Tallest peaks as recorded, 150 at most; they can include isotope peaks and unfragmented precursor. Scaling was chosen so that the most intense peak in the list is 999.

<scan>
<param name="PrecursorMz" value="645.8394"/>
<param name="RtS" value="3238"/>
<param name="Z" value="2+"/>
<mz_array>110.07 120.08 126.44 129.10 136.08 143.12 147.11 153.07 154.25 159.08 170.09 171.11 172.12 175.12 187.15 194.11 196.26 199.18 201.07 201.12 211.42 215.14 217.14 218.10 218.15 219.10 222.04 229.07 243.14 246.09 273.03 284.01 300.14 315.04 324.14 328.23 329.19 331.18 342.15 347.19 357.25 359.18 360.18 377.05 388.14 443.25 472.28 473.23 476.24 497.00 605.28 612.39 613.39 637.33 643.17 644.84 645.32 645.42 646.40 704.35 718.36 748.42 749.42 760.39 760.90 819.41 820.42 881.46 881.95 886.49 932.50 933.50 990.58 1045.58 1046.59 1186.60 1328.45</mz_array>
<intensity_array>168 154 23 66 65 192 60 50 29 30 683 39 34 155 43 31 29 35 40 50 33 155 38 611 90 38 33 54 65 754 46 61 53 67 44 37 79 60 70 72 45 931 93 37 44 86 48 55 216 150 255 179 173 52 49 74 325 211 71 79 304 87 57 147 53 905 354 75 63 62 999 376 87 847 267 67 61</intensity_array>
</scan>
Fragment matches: 147.11 y_1 +K, 218.15 y_2 +A, 347.19 y_3 +E, 476.24 y_4 +Q(+0.98), 605.28 y_5 +E, 718.36 y_6 +L, 819.41 y_7 +T, 932.50 y_8 +L, 1045.58 y_9 +L, 246.09 b_2 +NM, 359.18 b_3 +L, 129.10 y_1-H2O, 201.12 y_2-NH3, 329.19 y_3-H2O, 229.07 b_2-NH3, 342.15 b_3-NH3, 218.10 a_2, 331.18 a_3, 637.33 precursor-NH3²⁺, 187.15 internal-LT-CO, 215.14 internal-LT, 243.14 internal-LE, 328.23 internal-LLT, 388.14 internal-EQ(+0.98)E, 473.23 internal-TLEQ(+0.98), 219.10 a_2 13C, 360.18 b_3 13C, 820.42 y_7 13C, 933.50 y_8 13C, 1046.59 y_9 13C
Likeliest peptide: NMLLTLEQ(+0.98)EAK [99%]
Mass error: +8.2 ppm | Bond coverage: 9 of 10 | Residues the ladder does not order: N1-M2

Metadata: Source species: Homo sapiens. Enzymatic digestion was performed using trypsin. The spectra were recorded with HCD fragmentation.